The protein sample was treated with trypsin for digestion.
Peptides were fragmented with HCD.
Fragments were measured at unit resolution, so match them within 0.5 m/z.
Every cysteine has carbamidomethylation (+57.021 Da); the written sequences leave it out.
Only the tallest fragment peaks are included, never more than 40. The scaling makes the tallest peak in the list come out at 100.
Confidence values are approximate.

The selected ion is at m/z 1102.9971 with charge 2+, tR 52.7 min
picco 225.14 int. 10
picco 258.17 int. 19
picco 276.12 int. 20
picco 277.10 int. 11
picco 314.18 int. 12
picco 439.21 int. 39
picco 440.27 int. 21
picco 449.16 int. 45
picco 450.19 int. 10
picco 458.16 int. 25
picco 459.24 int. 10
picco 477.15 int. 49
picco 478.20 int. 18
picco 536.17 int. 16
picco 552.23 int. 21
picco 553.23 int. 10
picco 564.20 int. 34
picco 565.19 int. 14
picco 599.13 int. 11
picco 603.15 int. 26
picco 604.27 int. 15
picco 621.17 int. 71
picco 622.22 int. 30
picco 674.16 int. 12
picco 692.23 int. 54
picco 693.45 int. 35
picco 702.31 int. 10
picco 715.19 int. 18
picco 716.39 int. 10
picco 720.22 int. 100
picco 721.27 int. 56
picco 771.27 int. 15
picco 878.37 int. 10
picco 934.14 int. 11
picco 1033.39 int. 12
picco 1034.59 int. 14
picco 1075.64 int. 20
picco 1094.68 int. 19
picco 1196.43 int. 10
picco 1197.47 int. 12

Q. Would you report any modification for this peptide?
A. Yes. Modification entry: cyclisation to pyroglutamate on the N-terminus.

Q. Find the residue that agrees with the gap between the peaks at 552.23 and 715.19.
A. Delta = 162.96; match: tyrosine (Y) (residue mass 163.06).

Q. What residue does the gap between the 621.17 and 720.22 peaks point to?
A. That is a gap of 99.05, so it matches valine (V) (residue mass 99.07).

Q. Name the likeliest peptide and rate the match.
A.
* [Gln->pyro-Glu]-QLDHSGVPTDYMYYLYEK (0.99)

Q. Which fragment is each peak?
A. 225.14 = b2, 258.17 = y2-H2O, 276.12 = y2, 439.21 = y3, 449.16 = a4, 477.15 = b4, 478.20 = b4 M+1, 536.17 = a5, 552.23 = y4, 564.20 = b5, 565.19 = b5 M+1, 603.15 = b6-H2O, 621.17 = b6, 622.22 = b6 M+1, 692.23 = a7, 702.31 = b7-H2O, 715.19 = y5, 720.22 = b7, 721.27 = b7 M+1, 878.37 = y6, 1033.39 = b10, 1196.43 = b11

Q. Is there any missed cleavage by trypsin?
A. None.